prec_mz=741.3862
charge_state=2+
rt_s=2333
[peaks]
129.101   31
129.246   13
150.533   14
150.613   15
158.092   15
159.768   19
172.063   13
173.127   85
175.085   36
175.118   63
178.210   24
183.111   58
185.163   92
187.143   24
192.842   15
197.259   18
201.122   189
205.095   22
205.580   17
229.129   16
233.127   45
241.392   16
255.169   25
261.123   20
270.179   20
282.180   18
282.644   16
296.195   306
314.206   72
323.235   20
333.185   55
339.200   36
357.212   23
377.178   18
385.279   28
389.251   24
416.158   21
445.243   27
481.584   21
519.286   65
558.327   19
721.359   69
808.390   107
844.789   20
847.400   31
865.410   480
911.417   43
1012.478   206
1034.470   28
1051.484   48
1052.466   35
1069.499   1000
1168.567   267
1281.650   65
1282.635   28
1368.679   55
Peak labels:
mz,ion
1069.499,y10
865.410,y8
296.195,b3-18
1168.567,y11
1012.478,y9
201.122,b2
808.390,y7
173.127,a2
314.206,b3
721.359,y6
519.286,y5
1281.650,y12
175.118,y1
183.111,b2-18
333.185,y3
1368.679,y13
1051.484,y10-18
1052.466,y10-17
847.400,y8-18
357.212,SLVG internal
205.095,GF internal
270.179,LVG internal
229.129,y2-17
158.092,y1-17
Match: ISLVGFGSW(+15.99)SVSAR
Certainty: 0.90
Modified residues: oxidation on W9
Theoretical neutral mass: 1480.7674 Da
Intensity explained: 81%
Species: Flavobacterium johnsoniae
Measured neutral mass: 1480.758 Da

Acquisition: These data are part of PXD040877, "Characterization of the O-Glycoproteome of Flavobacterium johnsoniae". The sample is from Flavobacterium johnsoniae UW101. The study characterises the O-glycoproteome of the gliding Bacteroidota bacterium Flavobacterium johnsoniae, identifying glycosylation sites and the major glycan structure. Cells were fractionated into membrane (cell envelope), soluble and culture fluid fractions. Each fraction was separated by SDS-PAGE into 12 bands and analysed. Conditions of this sample: strain: UW101; material: soluble fraction; extract: SDS-PAGE gel bands, trypsin digest. Enzyme used for proteolysis: trypsin. Instrument | Orbitrap Fusion Lumos.